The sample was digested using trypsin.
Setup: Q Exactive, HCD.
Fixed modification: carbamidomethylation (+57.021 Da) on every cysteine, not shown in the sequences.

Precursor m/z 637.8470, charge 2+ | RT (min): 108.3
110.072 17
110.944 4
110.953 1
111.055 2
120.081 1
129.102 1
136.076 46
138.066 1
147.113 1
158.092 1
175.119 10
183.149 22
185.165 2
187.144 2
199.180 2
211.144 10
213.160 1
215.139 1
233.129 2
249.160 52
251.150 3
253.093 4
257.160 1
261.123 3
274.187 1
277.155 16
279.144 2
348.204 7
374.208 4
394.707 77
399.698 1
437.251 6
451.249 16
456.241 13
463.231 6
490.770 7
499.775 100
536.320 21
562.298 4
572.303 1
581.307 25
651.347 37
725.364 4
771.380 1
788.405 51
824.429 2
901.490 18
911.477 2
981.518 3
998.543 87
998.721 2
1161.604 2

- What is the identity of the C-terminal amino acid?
  Arginine (R)

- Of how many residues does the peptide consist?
  Residues: 10.

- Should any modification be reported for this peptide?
  None.

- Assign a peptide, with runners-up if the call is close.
  IYPLHDVYVR
Match probability: 0.99

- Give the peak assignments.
  175.12	y1
274.19	y2
437.25	y3
536.32	y4
651.35	y5
788.41	y6
394.71	y6^2
901.49	y7
451.25	y7^2
998.54	y8
499.78	y8^2
1161.60	y9
581.31	y9^2
277.16	b2
374.21	b3
158.09	y1-17
257.16	y2-17
771.38	y6-17
981.52	y8-17
490.77	y8-18^2
572.30	y9-18^2
249.16	a2
183.15	int PL-28
211.14	int PL
233.13	int YP-28
251.15	int LH
253.09	int HD
261.12	int YP
348.20	int PLH
463.23	int PLHD
562.30	int PLHDV
725.36	int PLHDVY
110.07	imm H
136.08	imm Y

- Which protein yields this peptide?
  Small ribosomal subunit protein eS1 (rps3a, Q6PBY1, Danio rerio), residues 204 to 213 (other genes whose proteins hold it: 1).

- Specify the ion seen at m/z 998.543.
  The identity of the m/z 998.543 peak is y8: the last 8 residues (PLHDVYVR), charge 1+.

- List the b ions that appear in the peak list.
  b2 and b3.